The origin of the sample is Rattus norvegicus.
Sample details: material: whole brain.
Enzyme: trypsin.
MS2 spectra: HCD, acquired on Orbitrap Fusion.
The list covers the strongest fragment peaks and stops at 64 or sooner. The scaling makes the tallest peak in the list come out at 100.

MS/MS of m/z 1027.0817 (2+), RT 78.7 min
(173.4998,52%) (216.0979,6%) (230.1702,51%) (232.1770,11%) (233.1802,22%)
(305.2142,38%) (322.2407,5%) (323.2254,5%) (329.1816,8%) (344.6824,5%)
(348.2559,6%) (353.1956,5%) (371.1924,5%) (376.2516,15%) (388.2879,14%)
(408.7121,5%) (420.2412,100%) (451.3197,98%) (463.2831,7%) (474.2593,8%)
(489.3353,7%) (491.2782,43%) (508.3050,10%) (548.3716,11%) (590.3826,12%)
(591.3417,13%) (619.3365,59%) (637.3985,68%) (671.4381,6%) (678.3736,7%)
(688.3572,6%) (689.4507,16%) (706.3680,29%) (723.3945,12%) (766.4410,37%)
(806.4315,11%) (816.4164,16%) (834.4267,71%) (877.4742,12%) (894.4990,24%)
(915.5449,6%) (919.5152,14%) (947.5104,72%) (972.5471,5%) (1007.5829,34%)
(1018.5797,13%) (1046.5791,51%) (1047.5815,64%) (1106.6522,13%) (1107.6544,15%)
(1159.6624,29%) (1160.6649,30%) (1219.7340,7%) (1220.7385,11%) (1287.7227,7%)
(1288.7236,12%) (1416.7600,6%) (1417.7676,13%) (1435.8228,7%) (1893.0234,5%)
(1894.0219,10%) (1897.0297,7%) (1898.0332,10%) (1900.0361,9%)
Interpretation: (+304.21)-DAQSQLVLQEWK(+304.21)
Chance of being right: 99%
Modifications: a TMTpro tag on the N-terminus and a TMTpro tag on K12
Formula: C80[13C]14H151N19[15N]4O27
Cleavages seen: 11 of 11
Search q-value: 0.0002
Assigned peaks: 420.2412 = b1, 451.3197 = y1, 947.5104 = b6, 834.4267 = b5, 637.3985 = y2, 1047.5815 = b7 iso1, 619.3365 = b3, 1046.5791 = b7, 491.2782 = b2, 305.2142 = tag ion, 766.4410 = y3, 1007.5829 = y5, 1160.6649 = b8 iso1, 1159.6624 = b8, 706.3680 = b4, 894.4990 = y4, 816.4164 = b5-H2O, 1107.6544 = y6 iso1, 919.5152 = a6, 1018.5797 = a7, 591.3417 = a3, 1106.6522 = y6, 877.4742 = y4-NH3, 806.4315 = a5, 329.1816 = SQL internal, 678.3736 = a4, 1219.7340 = y7, 463.2831 = a2, 1287.7227 = b9, 216.0979 = QS internal, 688.3572 = b4-H2O, 1416.7600 = b10, 371.1924 = LQE internal